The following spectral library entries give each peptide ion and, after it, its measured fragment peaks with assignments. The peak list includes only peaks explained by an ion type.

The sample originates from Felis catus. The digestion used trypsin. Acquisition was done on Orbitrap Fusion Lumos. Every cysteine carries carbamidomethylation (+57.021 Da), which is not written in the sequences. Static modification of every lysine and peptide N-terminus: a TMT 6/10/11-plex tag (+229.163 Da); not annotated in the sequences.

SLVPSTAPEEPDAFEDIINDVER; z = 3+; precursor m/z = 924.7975
{120.08, 72} <imm(F)>
{167.08, 28} <PS-H2O internal>
{175.12, 100} <y1+>
{185.09, 43} <PS internal>
{199.11, 134} <PE-CO internal>
{213.09, 133} <PD internal>
{227.10, 313} <PE internal>
{229.12, 31} <DI internal>
{230.17, 93} <whole tag>
{259.09, 32} <EE internal>
{284.12, 184} <PDA internal>
{317.20, 59} <b1+>
{356.14, 290} <PEE internal>
{392.14, 27} <FED internal>
{402.29, 55} <a2+>
{403.23, 130} <y3+>
{430.29, 320} <b2+>
{501.36, 94} <a3+>
{518.25, 39} <y4+>
{529.35, 999} <b3+>
{560.23, 49} <PDAFE internal>
{568.22, 51} <PEEPD internal>
{583.27, 31} <PSTAPE internal>
{615.27, 29} <y5-NH3+>
{632.30, 154} <y5+>
{675.26, 86} <PDAFED internal>
{695.43, 44} <b5-H2O+>
{713.44, 66} <b5+>
{745.38, 176} <y6+>
{786.49, 52} <a6+>
{796.47, 152} <b6-H2O+>
{814.49, 223} <b6+>
{857.52, 78} <a7+>
{858.46, 183} <y7+>
{867.51, 108} <b7-H2O+>
{885.52, 455} <b7+>
{973.49, 193} <y8+>
{1102.53, 205} <y9+>
{1111.61, 49} <b9+>
{1240.66, 122} <b10+>
{1249.60, 160} <y10+>
{1320.64, 141} <y11+>
{1435.66, 38} <y12+>
{1436.66, 56} <y12+ isotope>
{1532.71, 250} <y13+>
Estimated confidence: 0.99

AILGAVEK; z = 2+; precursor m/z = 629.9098
{230.17, 999} <whole tag>
{301.21, 244} <b1+>
{376.28, 639} <y1+>
{414.29, 259} <b2+>
{487.31, 55} <y2-H2O+>
{505.32, 188} <y2+>
{527.37, 128} <b3+>
{584.40, 95} <b4+>
{604.38, 60} <y3+>
{655.43, 141} <b5+>
{675.43, 79} <y4+>
{732.44, 253} <y5+>
{754.51, 80} <b6+>
{845.53, 235} <y6+>
{883.54, 85} <b7+>
{958.61, 126} <y7+>
Estimated confidence: 0.99

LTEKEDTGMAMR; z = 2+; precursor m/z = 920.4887
{175.12, 217} <y1+>
{230.17, 597} <whole tag>
{315.26, 68} <a1+>
{343.25, 149} <b1+>
{444.30, 58} <b2+>
{634.32, 61} <y9++>
{666.31, 999} <y6+>
{732.39, 98} <b9++>
{749.37, 107} <y11++>
{767.91, 248} <b10++>
{781.33, 62} <y7+>
{911.48, 321} <prec-H2O++>
{1059.64, 94} <b5+>
{1174.67, 550} <b6+>
{1267.64, 110} <y9+>
{1497.73, 121} <y11+>
{1665.84, 100} <b11+>
Estimated confidence: 0.99

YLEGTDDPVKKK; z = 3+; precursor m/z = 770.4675
{230.17, 332} <whole tag>
{376.27, 78} <y1+>
{393.23, 52} <b1+>
{506.32, 61} <b2+>
{545.90, 43} <y3++>
{635.36, 43} <b3+>
{643.96, 999} <y5++>
{701.47, 86} <y6++>
{733.53, 47} <y2+>
{764.46, 57} <prec-H2O+++>
{908.45, 62} <b6+>
{959.08, 80} <y11++>
{1023.48, 425} <b7+>
Estimated confidence: 0.99

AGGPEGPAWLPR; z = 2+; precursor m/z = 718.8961
{159.09, 219} <imm(W)>
{175.12, 229} <y1+>
{230.17, 999} <whole tag>
{255.14, 195} <y2-NH3+>
{272.17, 144} <y2+>
{273.21, 161} <a1+>
{301.21, 235} <b1+>
{415.25, 116} <b3+>
{641.34, 153} <b5+>
{698.36, 138} <b6+>
{796.44, 296} <y7+>
{866.45, 311} <b8+>
{1024.54, 129} <a9+>
{1052.53, 192} <b9+>
{1136.58, 227} <y11+>
{1165.61, 111} <b10+>
Estimated confidence: 0.99